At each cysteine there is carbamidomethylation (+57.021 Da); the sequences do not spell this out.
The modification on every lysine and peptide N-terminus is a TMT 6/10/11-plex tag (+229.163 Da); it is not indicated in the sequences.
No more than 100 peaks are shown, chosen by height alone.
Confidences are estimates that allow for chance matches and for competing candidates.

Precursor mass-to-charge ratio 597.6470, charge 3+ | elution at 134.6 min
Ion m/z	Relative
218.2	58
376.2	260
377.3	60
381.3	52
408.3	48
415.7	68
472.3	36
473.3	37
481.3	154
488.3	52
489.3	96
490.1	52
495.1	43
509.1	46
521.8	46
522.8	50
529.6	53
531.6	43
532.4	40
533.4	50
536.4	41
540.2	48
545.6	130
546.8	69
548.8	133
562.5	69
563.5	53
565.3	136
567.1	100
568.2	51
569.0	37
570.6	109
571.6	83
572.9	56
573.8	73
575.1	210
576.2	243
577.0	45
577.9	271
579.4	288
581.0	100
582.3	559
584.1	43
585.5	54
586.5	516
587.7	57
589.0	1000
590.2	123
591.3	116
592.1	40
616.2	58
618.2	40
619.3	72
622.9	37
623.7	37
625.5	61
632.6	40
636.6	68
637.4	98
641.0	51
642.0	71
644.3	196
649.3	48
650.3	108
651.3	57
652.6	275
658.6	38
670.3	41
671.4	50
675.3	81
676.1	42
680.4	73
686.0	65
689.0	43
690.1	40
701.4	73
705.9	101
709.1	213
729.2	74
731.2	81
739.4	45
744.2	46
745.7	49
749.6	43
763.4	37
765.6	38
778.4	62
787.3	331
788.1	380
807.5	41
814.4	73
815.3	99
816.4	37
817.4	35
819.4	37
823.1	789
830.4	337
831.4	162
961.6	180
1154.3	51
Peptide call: FPAVGEPNIQQYAQ
Match probability: 90%
Modified residues: only the fixed ones; Chemical formula: C79[13C]4H124N19[15N]O24; Precursor error: -0.6 ppm; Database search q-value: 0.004; Precursor neutral mass: 1789.919 Da; Specificity: one end was not made by the enzyme
Matched peaks: {"218.2": "y2", "381.3": "y3", "509.1": "y4", "577.9": "b9(2+)", "637.4": "y5", "644.3": "b4", "701.4": "b5", "705.9": "b11(2+)", "787.3": "b12(2+)", "823.1": "b13(2+)", "830.4": "b6", "831.4": "b6 13C", "961.6": "y8"}

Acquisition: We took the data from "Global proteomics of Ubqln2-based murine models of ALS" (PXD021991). The study covers Homo sapiens and Mus musculus. The study asks how loss or mutation of the proteasome shuttle UBQLN2, linked to familial ALS/FTD, changes the proteome of mouse neural tissue. This dataset is one TMT10-plex of hippocampus from Ubqln2 knockout and wild-type littermate male mice. It was split into 12 high-pH reversed-phase fractions, each analysed by SPS-MS3. Conditions of this sample: material: hippocampus; tmt channels: Ubqln2 knockout and wild type littermates mixed; method: TMT10-plex SPS-MS3, Orbitrap Fusion; fraction: 8. Proteolysis: trypsin. Fragmented using CID. Expect fragment mass errors of up to 0.5 m/z.